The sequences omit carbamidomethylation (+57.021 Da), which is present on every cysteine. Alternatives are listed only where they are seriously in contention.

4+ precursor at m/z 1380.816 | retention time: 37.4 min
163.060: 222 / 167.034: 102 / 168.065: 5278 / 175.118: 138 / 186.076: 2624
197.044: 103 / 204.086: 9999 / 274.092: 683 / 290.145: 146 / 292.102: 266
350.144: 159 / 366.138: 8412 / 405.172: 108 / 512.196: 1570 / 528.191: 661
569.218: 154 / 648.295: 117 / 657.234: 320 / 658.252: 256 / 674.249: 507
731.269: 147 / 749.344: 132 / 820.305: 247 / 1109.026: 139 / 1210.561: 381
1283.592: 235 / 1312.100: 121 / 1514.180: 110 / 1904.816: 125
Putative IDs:
- SLGSGGSVSQLFSNFTGSVDDR, glycosylated (about 3301 Da of glycan, composition uncertain), taking the precursor as the M+2 isotope peak	strong
Identified fragments:
ion	m/z
ox HexNAc-2H2O	168.07
y1	175.12
ox HexNAc-H2O	186.08
ox HexNAc	204.09
ox NeuAc-H2O	274.09
y2	290.15
ox NeuAc	292.10
ox HexHexNAc	366.14
y3	405.17
ox HexHexNAcFuc	512.20
ox Hex2HexNAc	528.19
y6	648.30
ox HexHexNAcNeuAc	657.23
y7	749.34
Y0^2+	1109.03
Y1^2+	1210.56
Y1+Fuc^2+	1283.59
Y2^2+	1312.10

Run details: Enzyme used for proteolysis: trypsin. These are HCD spectra.